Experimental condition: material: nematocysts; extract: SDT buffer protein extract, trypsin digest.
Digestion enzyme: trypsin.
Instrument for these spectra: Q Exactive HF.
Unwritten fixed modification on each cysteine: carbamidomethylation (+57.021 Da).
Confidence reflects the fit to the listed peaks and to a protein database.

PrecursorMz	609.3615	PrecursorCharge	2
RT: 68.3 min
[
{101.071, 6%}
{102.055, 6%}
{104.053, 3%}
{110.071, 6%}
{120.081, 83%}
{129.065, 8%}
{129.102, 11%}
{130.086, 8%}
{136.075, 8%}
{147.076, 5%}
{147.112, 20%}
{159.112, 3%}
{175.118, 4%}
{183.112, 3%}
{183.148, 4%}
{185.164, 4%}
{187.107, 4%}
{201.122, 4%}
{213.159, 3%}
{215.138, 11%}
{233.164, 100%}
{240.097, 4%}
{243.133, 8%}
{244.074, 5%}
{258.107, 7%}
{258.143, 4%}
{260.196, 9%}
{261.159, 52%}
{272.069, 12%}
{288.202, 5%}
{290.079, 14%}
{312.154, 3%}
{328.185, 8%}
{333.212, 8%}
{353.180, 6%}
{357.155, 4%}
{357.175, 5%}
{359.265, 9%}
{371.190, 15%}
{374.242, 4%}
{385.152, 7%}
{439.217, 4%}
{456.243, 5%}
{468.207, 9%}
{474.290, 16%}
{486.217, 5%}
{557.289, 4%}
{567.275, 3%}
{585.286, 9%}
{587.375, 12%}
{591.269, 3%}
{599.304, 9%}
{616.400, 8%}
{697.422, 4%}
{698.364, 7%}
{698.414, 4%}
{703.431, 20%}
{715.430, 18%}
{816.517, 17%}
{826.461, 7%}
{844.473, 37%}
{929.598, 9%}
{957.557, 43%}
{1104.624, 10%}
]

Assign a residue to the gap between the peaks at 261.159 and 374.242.
The gap equals 113.083 and corresponds to leucine or isoleucine (L/I), which has a residue mass of 113.084.

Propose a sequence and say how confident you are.
* LFLEQIDVIK, probability 99%

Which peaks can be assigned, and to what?
y1 147.11
y2 260.20
y3 359.27
y4 474.29
y5 587.38
y6 715.43
y7 844.47
y8 957.56
y9 1104.62
b2 261.16
b3 374.24
y1-H2O 129.10
y1-NH3 130.09
y6-H2O 697.42
y7-H2O 826.46
a2 233.16
int. VI-CO 185.16
int. VI 213.16
int. LE-CO 215.14
int. EQ-H2O 240.10
int. LE 243.13
int. EQ 258.11
int. IDV 328.19
int. LEQ-H2O 353.18
int. QID 357.18
int. LEQ 371.19
int. QIDV 456.24
int. EQID 486.22
immonium Q 101.07
immonium E 102.06
immonium F 120.08

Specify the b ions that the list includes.
b2 and b3.

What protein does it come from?
Dipeptidase (LOC116300617, A0A6P8IF81, Actinia tenebrosa), residues 115 to 124.

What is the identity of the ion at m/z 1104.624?
That's y9 at m/z 1104.624, in other words the last 9 residues (FLEQIDVIK), charge 1+.

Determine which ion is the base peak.
m/z 233.164 is labelled a2, which refers to the first 2 residues (LF), charge 1+, minus CO.